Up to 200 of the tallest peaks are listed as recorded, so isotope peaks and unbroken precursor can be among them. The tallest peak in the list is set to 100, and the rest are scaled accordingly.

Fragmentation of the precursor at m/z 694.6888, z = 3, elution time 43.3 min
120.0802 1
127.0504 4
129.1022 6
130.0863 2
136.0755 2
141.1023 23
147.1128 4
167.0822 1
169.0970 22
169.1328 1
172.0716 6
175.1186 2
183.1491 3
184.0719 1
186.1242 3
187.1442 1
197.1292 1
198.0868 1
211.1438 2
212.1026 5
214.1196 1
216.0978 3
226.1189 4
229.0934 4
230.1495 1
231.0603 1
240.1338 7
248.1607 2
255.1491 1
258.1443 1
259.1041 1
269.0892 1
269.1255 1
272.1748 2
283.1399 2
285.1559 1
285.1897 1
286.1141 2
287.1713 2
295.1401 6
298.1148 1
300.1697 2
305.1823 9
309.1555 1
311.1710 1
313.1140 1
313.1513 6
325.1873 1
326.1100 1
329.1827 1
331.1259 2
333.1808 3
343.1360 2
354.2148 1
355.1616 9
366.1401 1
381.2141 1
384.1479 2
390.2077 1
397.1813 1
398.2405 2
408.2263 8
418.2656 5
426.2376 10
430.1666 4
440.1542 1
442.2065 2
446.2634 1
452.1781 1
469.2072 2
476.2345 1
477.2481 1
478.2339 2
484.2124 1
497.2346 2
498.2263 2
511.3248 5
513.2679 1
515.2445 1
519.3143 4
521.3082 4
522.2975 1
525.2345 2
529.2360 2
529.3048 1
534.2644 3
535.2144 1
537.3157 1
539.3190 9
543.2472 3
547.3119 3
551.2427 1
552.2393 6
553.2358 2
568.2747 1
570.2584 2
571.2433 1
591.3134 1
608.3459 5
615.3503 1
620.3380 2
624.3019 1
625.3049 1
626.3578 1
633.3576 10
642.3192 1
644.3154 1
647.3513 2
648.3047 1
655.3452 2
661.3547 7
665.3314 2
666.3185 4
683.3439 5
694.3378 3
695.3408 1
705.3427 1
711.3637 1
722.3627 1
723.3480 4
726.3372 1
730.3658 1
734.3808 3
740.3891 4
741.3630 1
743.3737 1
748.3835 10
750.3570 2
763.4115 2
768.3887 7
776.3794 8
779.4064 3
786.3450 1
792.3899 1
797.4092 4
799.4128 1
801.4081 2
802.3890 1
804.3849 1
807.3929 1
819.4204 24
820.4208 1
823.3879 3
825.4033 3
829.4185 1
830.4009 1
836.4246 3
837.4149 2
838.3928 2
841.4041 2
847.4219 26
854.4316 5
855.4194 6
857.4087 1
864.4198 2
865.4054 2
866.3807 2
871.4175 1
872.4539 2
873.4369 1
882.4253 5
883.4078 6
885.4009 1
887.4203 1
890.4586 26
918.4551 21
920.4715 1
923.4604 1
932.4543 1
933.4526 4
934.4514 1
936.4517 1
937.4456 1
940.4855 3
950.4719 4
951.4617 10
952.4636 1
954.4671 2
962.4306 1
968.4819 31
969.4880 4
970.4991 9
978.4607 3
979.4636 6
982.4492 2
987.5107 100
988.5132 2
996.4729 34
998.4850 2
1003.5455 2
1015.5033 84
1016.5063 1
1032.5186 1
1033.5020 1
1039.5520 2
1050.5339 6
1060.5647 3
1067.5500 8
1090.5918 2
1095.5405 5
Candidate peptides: {"LPNTLSGGGGNVPAADNT[+27.9949]LGTK": "low, 60%", "LPNTLS[+27.9949]GGGGNVPAADNTLGTK": "very low, 5%"}
Same sequence; the site is what is uncertain.
Neutral mass: 2081.045 Da
Fragment annotation under the best match: y10 = 1015.50 | b11 = 968.48 | y8 = 847.42 | y9 = 918.46 | b4 = 426.24 | b11-NH3 = 951.46 | int PAAD = 355.16 | b5 = 539.32 | y3 = 305.18 | y7 = 776.38 | b12 = 1067.55 | b4-H2O = 408.23 | y6 = 661.35 | int PAA = 240.13 | int PNT-H2O = 295.14 | int PNT = 313.15 | b12-NH3 = 1050.53 | y1-H2O = 129.10 | int GGG = 172.07 | a5 = 511.32 | b10 = 854.43 | b6-H2O = 608.35 | y4 = 418.27 | b11-H2O = 950.47 | b11 isotope = 969.49 | b5-H2O = 521.31 | y1 = 147.11 | int GGN = 229.09 | b9 = 797.41 | b8 = 740.39 | a11 = 940.49 | b10-H2O = 836.42 | y5 = 547.31 | b9-H2O = 779.41 | a2 = 183.15 | int GGGN = 286.11 | y2 = 248.16 | int PAADN = 469.21 | b2 = 211.14 | y1-NH3 = 130.09 | y10-NH3 = 998.49 | a4 = 398.24 | y3-H2O = 287.17 | b10-NH3 = 837.41 | a12 = 1039.55 | b6 = 626.36 | int LSG = 258.14 | b3 = 325.19 | int NVP = 311.17 | b5-NH3 = 522.30 | y20++ = 936.45 | y5-H2O = 529.30 | int PNTLS = 513.27 | y2-H2O = 230.15 | int SGGG = 259.10 | y10 isotope = 1016.51 | b11-NH3 isotope = 952.46 | y8-NH3 = 830.40 | int NTL = 329.18

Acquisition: The specimen is from Candidatus Methylomirabilis lanthanidiphila. SDS-boiled, ultracentrifuged S-layer enrichment; urea denaturation, DTT/iodoacetamide, trypsin or chymotrypsin digestion, Oasis HLB desalting; nanoLC C18 gradient, Q Exactive Plus, Top10 DDA. Sample details: material: enriched S-layer patches from bioreactor enrichment culture; medium: nitrite mineral medium with methane; extract: S-layer enrichment (SDS boiling, ultracentrifugation). The proteins had been digested by trypsin.